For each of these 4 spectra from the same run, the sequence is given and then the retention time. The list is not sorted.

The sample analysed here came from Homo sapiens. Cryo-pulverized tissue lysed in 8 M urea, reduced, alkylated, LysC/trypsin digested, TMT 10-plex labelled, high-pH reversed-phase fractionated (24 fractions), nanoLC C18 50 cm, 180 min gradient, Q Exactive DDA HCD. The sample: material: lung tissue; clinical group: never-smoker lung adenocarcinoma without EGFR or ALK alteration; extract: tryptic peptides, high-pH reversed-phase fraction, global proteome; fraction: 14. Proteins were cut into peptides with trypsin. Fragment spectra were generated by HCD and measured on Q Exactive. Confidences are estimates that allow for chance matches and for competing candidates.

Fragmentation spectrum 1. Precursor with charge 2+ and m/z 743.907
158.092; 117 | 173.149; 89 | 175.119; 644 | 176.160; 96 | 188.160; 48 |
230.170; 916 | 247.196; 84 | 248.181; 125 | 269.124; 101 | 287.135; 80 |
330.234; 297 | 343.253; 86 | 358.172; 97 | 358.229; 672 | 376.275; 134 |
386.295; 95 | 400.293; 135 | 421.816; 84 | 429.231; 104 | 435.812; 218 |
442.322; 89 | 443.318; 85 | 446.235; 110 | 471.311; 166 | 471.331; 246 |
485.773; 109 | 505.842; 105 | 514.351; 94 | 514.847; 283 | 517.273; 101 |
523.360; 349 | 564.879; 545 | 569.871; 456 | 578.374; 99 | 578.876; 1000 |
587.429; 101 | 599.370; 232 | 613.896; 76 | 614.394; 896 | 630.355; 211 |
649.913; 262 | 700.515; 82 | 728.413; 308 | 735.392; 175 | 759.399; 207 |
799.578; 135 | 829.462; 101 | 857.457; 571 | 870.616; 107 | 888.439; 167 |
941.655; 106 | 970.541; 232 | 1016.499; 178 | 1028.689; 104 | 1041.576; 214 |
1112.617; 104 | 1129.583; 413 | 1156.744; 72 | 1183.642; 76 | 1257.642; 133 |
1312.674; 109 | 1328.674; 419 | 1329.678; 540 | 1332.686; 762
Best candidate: (+229.16)-QLQEELAAAER
ID confidence: almost certain
Fragment matches:
158.09 → y1-NH3
175.12 → y1
230.17 → cleaved tag
287.14 → y2-NH3
330.23 → a1
358.17 → y3-NH3
358.23 → b1
443.32 → a2
446.24 → y4
471.31 → b2
517.27 → y5
599.37 → b3
630.36 → y6
728.41 → b4
735.39 → precursor-NH3++
759.40 → y7
829.46 → a5
857.46 → b5
888.44 → y8
970.54 → b6
1016.50 → y9
1041.58 → b7
1112.62 → b8
1129.58 → y10
1183.64 → b9
tR = 133.2 min

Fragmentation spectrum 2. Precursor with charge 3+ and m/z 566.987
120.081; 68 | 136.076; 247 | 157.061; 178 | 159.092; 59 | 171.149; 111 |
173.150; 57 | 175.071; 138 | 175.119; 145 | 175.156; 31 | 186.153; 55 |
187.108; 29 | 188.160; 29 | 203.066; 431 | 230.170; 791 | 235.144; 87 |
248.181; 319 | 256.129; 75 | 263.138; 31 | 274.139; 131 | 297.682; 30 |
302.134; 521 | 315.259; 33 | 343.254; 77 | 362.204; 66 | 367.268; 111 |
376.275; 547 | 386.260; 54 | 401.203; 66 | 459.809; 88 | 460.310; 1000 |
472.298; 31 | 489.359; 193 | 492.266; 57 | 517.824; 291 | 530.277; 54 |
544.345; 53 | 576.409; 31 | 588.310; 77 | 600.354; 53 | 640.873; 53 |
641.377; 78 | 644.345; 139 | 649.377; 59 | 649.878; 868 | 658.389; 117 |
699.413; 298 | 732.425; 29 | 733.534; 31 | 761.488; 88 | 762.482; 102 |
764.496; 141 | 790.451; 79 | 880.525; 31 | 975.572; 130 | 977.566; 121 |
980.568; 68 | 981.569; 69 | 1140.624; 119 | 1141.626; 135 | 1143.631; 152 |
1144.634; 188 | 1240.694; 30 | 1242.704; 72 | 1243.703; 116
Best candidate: SDVVYTDWK(+229.16)K(+229.16)
ID confidence: almost certain
Fragment matches:
136.08 → immonium Y
159.09 → immonium W
175.07 → a2
203.07 → b2
230.17 → cleaved tag
235.14 → internal VY-CO
263.14 → internal VY
274.14 → a3
302.13 → b3
367.27 → y2++
376.28 → y1
401.20 → b4
460.31 → y3++
517.82 → y4++
544.35 → internal WK(+229.16)
640.87 → y6-H2O++
641.38 → y6-H2O++ M+1
649.88 → y6++
699.41 → y7++
733.53 → y2
tR = 126.6 min

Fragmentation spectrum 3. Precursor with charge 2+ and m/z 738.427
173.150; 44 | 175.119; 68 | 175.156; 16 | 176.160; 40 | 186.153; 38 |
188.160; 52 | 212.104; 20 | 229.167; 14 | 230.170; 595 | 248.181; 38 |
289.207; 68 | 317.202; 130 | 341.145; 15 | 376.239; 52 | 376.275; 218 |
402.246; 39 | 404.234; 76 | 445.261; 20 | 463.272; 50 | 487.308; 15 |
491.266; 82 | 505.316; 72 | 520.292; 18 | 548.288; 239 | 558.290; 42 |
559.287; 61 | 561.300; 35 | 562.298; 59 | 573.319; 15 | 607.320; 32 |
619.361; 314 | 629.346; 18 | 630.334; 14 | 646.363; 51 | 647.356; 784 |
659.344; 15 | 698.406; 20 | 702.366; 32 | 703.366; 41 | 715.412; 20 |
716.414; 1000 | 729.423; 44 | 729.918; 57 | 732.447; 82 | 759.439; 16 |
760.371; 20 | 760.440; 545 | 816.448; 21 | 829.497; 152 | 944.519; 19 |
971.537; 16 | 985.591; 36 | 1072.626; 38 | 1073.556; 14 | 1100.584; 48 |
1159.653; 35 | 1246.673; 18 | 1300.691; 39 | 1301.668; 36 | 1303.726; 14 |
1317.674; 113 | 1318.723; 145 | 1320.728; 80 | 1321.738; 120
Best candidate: (+229.16)-SSSGVIPNEK(+229.16)
ID confidence: almost certain
Fragment matches:
212.10 → internal PN
230.17 → cleaved tag
289.21 → a1
317.20 → b1
341.15 → internal PNE
376.24 → a2
376.28 → y1
404.23 → b2
463.27 → a3
487.31 → y2-H2O
491.27 → b3
505.32 → y2
520.29 → a4
548.29 → b4
619.36 → y3
629.35 → b5-H2O
647.36 → b5
698.41 → y4-H2O
716.41 → y4
729.42 → precursor-H2O++
729.92 → precursor-NH3++
732.45 → a6
760.44 → b6
829.50 → y5
971.54 → b8
985.59 → y7
1072.63 → y8
1100.58 → b9
1159.65 → y9
tR = 109.7 min

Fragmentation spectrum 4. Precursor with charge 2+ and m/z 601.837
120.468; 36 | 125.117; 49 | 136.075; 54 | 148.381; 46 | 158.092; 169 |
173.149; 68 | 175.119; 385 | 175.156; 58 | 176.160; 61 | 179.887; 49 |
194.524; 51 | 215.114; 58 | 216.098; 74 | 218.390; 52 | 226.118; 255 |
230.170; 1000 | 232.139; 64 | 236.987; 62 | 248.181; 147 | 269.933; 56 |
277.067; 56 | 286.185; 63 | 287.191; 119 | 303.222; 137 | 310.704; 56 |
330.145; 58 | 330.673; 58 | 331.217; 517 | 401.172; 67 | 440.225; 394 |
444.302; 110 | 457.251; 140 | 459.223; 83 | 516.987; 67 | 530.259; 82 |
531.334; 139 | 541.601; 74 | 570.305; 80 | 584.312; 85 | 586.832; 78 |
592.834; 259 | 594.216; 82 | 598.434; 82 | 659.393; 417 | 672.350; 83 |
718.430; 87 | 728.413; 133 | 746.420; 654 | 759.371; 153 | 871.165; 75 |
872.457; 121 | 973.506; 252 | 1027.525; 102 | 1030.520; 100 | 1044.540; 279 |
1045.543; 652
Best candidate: (+229.16)-TLSQSPQGR
ID confidence: almost certain
Fragment matches:
158.09 → y1-NH3
175.12 → y1
215.11 → y2-NH3
216.10 → internal SQ
226.12 → internal PQ
230.17 → cleaved tag
232.14 → y2
303.22 → a1
331.22 → b1
440.23 → y4-NH3
444.30 → b2
457.25 → y4
531.33 → b3
592.83 → precursor-H2O++
659.39 → b4
718.43 → a5
728.41 → b5-H2O
746.42 → b5
759.37 → y7
872.46 → y8
tR = 82.6 min